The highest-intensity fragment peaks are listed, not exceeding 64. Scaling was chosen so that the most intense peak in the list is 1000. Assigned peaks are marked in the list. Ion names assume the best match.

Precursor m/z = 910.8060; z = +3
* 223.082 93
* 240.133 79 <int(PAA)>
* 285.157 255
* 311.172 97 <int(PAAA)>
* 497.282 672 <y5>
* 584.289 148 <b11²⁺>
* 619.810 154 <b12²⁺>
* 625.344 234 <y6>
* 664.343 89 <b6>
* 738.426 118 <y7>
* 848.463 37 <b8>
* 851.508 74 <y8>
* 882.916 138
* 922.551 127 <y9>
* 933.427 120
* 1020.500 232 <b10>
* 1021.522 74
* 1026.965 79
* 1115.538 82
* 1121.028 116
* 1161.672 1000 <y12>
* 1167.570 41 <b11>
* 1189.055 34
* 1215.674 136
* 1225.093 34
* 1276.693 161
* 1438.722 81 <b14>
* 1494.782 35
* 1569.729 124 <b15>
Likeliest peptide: DHLQAVALDGFAAEMPAAALLQPGPAR - 0.90
Calculated monoisotopic mass: 2729.3959 Da | Intensity explained: 71% | Backbone bonds with an ion: 12 of 26 | Protein match: Cytochrome c family protein (PP_1841, Q88LT6) | Protein positions: 76-102 | Protein's organism: Pseudomonas putida | Stretches of unproven order: D1-V6, A7-L8, D9-G10, A13-E14, P16-A18, P23-R27

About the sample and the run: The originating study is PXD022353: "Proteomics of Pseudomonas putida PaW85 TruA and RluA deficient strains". The sample was prepared from Pseudomonas putida KT2440. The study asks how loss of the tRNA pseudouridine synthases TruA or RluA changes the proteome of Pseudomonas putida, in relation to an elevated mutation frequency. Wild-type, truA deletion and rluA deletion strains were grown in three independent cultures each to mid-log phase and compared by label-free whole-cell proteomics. Sample details: strain: PaW85 (KT2440 isogenic); material: whole cells; genotype: truA deletion; medium: M9 glucose + casamino acids; time: mid-log phase. For digestion, trypsin was used. Mass spectrometer used: LTQ Orbitrap XL.